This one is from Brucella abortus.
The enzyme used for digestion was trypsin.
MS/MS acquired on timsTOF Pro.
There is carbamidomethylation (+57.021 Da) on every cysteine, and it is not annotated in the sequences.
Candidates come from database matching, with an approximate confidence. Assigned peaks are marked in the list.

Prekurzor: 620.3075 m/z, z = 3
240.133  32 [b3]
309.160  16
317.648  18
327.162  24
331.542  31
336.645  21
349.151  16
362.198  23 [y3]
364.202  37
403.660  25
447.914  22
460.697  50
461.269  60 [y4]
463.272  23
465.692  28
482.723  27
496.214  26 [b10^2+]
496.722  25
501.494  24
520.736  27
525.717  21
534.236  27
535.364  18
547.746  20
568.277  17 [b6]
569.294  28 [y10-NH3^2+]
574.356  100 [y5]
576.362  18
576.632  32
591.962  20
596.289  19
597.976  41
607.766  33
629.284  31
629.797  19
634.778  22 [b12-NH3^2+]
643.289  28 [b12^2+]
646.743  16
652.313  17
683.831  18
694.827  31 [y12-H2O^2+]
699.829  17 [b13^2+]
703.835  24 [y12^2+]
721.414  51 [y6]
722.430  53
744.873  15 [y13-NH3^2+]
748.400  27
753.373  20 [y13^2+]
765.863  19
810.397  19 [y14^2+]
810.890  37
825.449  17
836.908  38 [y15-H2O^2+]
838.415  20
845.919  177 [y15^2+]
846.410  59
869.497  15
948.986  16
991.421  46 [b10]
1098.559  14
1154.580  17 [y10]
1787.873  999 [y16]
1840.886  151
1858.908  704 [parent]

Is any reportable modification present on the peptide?
Negative.

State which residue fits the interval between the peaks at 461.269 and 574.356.
The peaks are 113.087 apart, matching leucine or isoleucine (L/I) with residue mass 113.084.

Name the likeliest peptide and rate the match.
APANVDHGDNFFLVSQK
Chance of being right: 0.99

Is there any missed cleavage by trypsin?
No site was missed.

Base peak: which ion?
m/z 1787.873 is assigned as y16, that is, the last 16 residues (PANVDHGDNFFLVSQK), charge 1+.